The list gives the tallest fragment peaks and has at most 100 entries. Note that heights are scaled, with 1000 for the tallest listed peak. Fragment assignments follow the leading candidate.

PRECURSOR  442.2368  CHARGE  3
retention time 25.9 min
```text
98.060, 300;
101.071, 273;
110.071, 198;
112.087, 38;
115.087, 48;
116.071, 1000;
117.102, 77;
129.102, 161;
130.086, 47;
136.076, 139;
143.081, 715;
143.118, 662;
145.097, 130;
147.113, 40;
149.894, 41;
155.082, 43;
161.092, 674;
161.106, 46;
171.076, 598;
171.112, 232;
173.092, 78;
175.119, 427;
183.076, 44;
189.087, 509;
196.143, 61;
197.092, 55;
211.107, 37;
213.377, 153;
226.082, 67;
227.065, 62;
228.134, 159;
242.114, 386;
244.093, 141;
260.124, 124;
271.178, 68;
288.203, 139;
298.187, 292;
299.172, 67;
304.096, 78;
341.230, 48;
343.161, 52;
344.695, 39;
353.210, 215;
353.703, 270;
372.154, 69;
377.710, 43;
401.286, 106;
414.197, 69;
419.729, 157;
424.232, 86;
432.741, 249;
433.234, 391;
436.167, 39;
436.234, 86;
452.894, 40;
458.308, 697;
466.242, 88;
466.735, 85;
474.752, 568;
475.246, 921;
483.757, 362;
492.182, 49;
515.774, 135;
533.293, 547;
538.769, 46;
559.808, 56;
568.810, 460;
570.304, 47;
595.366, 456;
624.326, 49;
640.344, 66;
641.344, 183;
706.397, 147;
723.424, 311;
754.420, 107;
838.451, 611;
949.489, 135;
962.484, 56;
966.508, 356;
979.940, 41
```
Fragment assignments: 175.119: y1 +R | 288.203: y2 +L | 401.286: y3 +L | 458.308: y4 +G | 595.366: y5 +H | 298.187: y5++ | 723.424: y6 +Q | 838.451: y7 +D | 419.729: y7++ | 966.508: y8 +Q | 483.757: y8++ | 533.293: y9++ +V | 568.810: y10++ +A | 189.087: b2 +ST | 260.124: b3 +A | 271.178: y2-NH3 | 706.397: y6-NH3 | 353.703: y6-NH3++ | 949.489: y8-NH3 | 474.752: y8-H2O++ | 475.246: y8-NH3++ | 559.808: y10-H2O++ | 171.076: b2-H2O | 242.114: b3-H2O | 161.092: a2 | 436.234: prec-H2O+++ | 143.118: int. AV-CO | 145.097: int. TA-CO | 155.082: int. TA-H2O | 171.112: int. AV | 173.092: int. TA | 228.134: int. VQ | 244.093: int. QD | 299.172: int. AVQ | 343.161: int. VQD | 414.197: int. AVQD | 101.071: imm(Q) | 110.071: imm(H) | 112.087: imm(R-NH3)
Assignment: STAVQDQHGLLR
Certainty: near certain, 99%
Chemical formula: C55H93N19O19; Calculated monoisotopic mass: 1323.6895 Da; Mass error: -0.7 ppm; Share of listed intensity explained: 68%; Backbone bonds with an ion: 10 of 11; Neutral mass: 1323.689 Da; Order not shown by the fragments: S1-T2

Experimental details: The sample was prepared from Maribacter sp. MAR_2009_72. Recorded for this sample: strain: MAR_2009_72 (DSM 29384); material: cells; medium: HaHa_100V with 0.3 g/L casamino acids; treatment: galactose; dose: 2 g/L; time: harvest at OD600 0.25. Proteolytic enzyme: trypsin. Peptides were fragmented with HCD and the spectra were recorded on Q Exactive HF.